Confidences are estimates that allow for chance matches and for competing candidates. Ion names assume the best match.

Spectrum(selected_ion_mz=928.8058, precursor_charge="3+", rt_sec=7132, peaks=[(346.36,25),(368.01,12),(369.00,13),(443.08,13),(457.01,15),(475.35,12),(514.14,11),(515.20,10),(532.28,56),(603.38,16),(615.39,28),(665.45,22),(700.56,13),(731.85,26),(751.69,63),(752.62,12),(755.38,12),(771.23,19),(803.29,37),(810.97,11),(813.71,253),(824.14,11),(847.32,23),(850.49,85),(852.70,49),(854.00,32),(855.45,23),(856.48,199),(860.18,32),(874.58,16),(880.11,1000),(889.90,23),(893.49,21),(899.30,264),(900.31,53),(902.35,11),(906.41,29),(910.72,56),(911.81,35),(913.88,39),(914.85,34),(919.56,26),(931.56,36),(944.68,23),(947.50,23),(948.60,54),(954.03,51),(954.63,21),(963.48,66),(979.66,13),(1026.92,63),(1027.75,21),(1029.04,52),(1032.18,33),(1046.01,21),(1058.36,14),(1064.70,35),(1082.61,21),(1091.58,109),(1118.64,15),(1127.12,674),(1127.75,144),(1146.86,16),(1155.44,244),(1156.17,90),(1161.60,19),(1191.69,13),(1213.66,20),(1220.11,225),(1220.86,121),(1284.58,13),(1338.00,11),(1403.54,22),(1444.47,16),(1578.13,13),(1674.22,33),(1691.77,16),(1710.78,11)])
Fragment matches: y4 346.36 | y6 532.28 | b24^3 813.71 | b25-H2O^3 850.49 | b26^3 880.11 | b27^3 899.30 | y10 931.56 | b10-NH3 947.50 | b19-H2O^2 954.03 | b20^2 1026.92 | b21-H2O^2 1082.61 | b21^2 1091.58 | b22^2 1127.12 | b23^2 1155.44 | b24^2 1220.11
Candidate sequences:
  SIGHQDPGATSITYLIQAAKEAGEQAGA (90%)
Error: +8.2 ppm | Matched intensity: 61% | Protein's organism: Eubacterium maltosivorans | Precursor neutral mass: 2783.396 Da | Stretches of unproven order: S1-A18, A19-K20, Q25-A26

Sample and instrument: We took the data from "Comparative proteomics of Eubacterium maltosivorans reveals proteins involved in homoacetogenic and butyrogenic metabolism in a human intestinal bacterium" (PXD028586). Sample origin: Eubacterium maltosivorans. Eubacterium maltosivorans, a human intestinal acetogen, was grown on lactate plus acetate, on H2/CO2, or on glucose to find proteins involved in lactate use and in the Wood-Ljungdahl pathway. Cell proteomes from each growth condition (three biological replicates each) were compared. Sample conditions: material: cells; time: late exponential phase. Cleavage enzyme: trypsin. Fragmentation by CID; spectra measured on LTQ Orbitrap. The fragment scans are low resolution (about ±0.5 m/z).